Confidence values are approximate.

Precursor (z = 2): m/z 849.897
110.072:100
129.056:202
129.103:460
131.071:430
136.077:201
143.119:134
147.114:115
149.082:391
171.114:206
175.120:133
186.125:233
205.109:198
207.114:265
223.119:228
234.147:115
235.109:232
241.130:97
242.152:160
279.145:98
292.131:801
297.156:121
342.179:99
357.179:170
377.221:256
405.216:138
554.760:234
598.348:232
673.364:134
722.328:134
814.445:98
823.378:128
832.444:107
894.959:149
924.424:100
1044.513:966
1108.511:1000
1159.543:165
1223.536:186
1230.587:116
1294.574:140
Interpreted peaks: [(136.077, "imm Y"), (175.120, "y1"), (207.114, "a2"), (235.109, "b2"), (242.152, "int GLA"), (292.131, "b3"), (357.179, "int GLAD"), (377.221, "a4"), (405.216, "b4"), (554.760, "y11 2+"), (722.328, "y7"), (823.378, "y8"), (924.424, "y9"), (1044.513, "y11-CH4SO"), (1108.511, "y11"), (1159.543, "y12-CH4SO"), (1223.536, "y12"), (1294.574, "y13")]
Rank 1: AYGLADPSTTGQM(ox)SGAR [99%]
PTMs: oxidation on M13; Formula: C69H111N21O27S; Intensity explained: 57%; Cleavages seen: 9 of 16; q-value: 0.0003; Organism: Homo sapiens; Residues whose order the peaks leave open: A1-Y2, P7-S8, G11-A16

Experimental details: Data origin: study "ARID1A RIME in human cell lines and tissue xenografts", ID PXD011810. In terms of species, the sample is from Homo sapiens. DSG and formaldehyde double crosslinking, chromatin isolation, antibody immunoprecipitation with Protein A Dynabeads, on-bead trypsin digestion, C18 cleanup; non-quantitative runs on Q Exactive HF with data-dependent top-10 HCD MS2. Sample conditions: treatment: BRG1 immunoprecipitation; extract: chromatin-bound proteins (RIME); method: Q Exactive HF, data-dependent MS2, label-free. Proteins were proteolysed with trypsin. Peptides were fragmented with HCD.